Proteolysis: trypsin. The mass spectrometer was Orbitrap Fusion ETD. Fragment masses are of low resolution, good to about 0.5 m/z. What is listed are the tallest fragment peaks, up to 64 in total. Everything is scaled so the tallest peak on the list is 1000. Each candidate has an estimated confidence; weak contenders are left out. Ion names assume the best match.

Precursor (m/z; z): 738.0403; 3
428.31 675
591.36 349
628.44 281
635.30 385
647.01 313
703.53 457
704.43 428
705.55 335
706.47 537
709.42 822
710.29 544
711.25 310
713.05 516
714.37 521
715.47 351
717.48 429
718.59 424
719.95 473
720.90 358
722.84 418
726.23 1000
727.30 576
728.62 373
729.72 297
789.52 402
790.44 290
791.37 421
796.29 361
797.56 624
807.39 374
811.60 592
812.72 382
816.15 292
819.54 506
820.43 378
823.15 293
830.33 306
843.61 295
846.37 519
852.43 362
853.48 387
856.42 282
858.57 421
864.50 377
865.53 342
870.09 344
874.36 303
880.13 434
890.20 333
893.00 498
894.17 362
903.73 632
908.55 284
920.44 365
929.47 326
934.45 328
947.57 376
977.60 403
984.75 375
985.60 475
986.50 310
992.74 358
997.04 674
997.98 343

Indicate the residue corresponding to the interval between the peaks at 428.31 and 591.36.
The two peaks differ by 163.05; this matches tyrosine (Y), residue mass 163.06.

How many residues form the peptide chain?
Number of residues: 19.

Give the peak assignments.
y4 at 428.31, y5 at 591.36, y7 at 819.54, y8 at 947.57, y11++ at 647.01, y12++ at 703.53, y14++ at 789.52, b5 at 635.30, b7 at 807.39, b8 at 920.44, b14++ at 811.60, b15++ at 893.00

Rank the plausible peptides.
VQFFIGDLCNQQDLYPALK (confident)